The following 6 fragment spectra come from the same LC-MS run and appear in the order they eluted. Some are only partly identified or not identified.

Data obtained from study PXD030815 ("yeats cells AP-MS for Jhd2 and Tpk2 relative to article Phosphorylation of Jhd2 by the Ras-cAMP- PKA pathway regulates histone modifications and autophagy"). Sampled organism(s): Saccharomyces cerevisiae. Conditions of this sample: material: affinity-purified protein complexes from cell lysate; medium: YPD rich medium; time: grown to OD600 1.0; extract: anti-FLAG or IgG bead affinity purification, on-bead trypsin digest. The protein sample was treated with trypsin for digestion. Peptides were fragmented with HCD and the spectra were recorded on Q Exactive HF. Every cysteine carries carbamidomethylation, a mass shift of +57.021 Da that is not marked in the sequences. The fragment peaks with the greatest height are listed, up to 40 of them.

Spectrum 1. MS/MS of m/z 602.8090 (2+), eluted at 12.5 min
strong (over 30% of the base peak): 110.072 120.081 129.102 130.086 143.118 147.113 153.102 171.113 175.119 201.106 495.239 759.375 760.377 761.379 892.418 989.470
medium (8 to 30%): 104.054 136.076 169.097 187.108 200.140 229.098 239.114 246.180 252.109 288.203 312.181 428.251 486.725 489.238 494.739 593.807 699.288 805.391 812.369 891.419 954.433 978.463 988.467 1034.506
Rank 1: AVTQEDIDSVK, probability 70% or HTVSCNIFVK, probability 15%
Different peptides fit this precursor.
Neutral mass: 1203.603 Da
Identified fragments under the best match: y1 147.113; y2 246.180; y7 805.391; y9 1034.506; b2 171.113; y1-H2O 129.102; y1-NH3 130.086; b2-H2O 153.102; a2 143.118; prec-H2O++ 593.807

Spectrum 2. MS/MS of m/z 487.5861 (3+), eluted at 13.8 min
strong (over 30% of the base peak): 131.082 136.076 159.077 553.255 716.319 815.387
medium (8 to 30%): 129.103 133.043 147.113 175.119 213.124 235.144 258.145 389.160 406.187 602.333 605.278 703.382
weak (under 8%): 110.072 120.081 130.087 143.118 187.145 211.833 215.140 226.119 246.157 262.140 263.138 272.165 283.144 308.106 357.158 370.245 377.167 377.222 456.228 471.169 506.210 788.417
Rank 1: KLQINCVVEDDK, probability 90%
Mass error: +1.6 ppm | From protein: Elongation factor 1-beta (EFB1, P32471) | Taxon: Saccharomyces cerevisiae | Neutral mass: 1459.736 Da | Residues whose order the peaks leave open: K1-Q3, I4-V7
Identified fragments: y1 147.113; y2 262.140; y3 377.167; y4 506.210; y5 605.278; b3 370.245; y1-H2O 129.103; y1-NH3 130.087; Imm-C(cam) 133.043

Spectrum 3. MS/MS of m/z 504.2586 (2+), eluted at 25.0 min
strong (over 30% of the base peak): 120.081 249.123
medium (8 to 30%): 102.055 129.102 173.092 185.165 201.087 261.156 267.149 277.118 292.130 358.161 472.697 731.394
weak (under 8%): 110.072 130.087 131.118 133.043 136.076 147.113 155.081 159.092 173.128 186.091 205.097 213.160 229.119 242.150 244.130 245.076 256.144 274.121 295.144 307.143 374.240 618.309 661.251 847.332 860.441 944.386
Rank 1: FELDELNK, probability 90%
Mass error: +5.5 ppm | From protein: Serine--tRNA ligase, cytoplasmic (SES1, P07284) | Taxon: Saccharomyces cerevisiae | Neutral mass: 1006.503 Da | Residues whose order the peaks leave open: D4-E5
Identified fragments: y1 147.113; y2 261.156; y3 374.240; y5 618.309; y6 731.394; y7 860.441; b2 277.118; y1-H2O 129.102; y1-NH3 130.087; y2-NH3 244.130; a2 249.123; int. LD 229.119; int. DE 245.076; int. ELD 358.161; Imm-E 102.055; Imm-F 120.081

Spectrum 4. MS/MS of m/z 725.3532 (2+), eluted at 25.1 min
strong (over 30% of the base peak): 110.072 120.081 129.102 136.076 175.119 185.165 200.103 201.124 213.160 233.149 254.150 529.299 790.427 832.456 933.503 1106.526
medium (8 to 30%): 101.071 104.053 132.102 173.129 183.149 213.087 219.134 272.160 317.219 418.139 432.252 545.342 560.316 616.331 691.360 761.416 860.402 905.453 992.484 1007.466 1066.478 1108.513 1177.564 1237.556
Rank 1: QAALYNAAEDLDR, probability 90%
Mass error: +1.6 ppm | From protein: Large subunit GTPase 1 (LSG1, P53145) | Taxon: Saccharomyces cerevisiae | Neutral mass: 1448.692 Da | Residues whose order the peaks leave open: Q1-A2, A3-L4, Y5-D12
Identified fragments: y1 175.119; y9 1066.478; b2 200.103; a1 101.071; Imm-Y 136.076

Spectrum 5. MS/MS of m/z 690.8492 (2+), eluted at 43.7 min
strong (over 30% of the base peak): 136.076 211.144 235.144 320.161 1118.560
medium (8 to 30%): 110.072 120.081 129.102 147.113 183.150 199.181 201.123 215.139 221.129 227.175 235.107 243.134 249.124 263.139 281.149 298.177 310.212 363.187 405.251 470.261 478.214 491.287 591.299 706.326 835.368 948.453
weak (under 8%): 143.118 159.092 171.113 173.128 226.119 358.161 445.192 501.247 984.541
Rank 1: YVGLLEDIDSEK, probability 99%
Mass error: +1.3 ppm | From protein: Protein SCD6 (SCD6, P45978) | Taxon: Saccharomyces cerevisiae | Neutral mass: 1379.684 Da | Residues whose order the peaks leave open: Y1-V2, S10-E11
Identified fragments: y1 147.113; y3 363.187; y4 478.214; y5 591.299; y6 706.326; y7 835.368; y8 948.453; y10 1118.560; b2 263.139; b3 320.161; y1-H2O 129.102; a2 235.144; int. GL-CO 143.118; int. GL 171.113; int. LL-CO 199.181; int. LE-CO 215.139; int. LL 227.175; int. LE 243.134; int. LED 358.161; int. IDSE 445.192; Imm-Y 136.076

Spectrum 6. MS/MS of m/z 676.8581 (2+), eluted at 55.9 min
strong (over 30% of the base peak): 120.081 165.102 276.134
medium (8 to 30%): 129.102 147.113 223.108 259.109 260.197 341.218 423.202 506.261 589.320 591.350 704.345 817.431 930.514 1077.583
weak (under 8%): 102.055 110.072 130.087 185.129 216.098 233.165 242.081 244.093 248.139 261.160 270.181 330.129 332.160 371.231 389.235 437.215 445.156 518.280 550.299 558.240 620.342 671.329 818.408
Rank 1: FQFLIDAEELK, probability 99%
Mass error: -0.5 ppm | From protein: Protein SCP160 (SCP160, P06105) | Taxon: Saccharomyces cerevisiae | Neutral mass: 1351.702 Da | Residues whose order the peaks leave open: F1-Q2
Identified fragments: y1 147.113; y2 260.197; y3 389.235; y4 518.280; y5 589.320; y6 704.345; y7 817.431; y8 930.514; y9 1077.583; b2 276.134; b3 423.202; y1-H2O 129.102; y1-NH3 130.087; y3-H2O 371.231; b2-NH3 259.109; b7-NH3 818.408; a2 248.139; int. FL-CO 233.165; int. FL 261.160; int. AEE 330.129; int. DAEE 445.156; Imm-E 102.055; Imm-F 120.081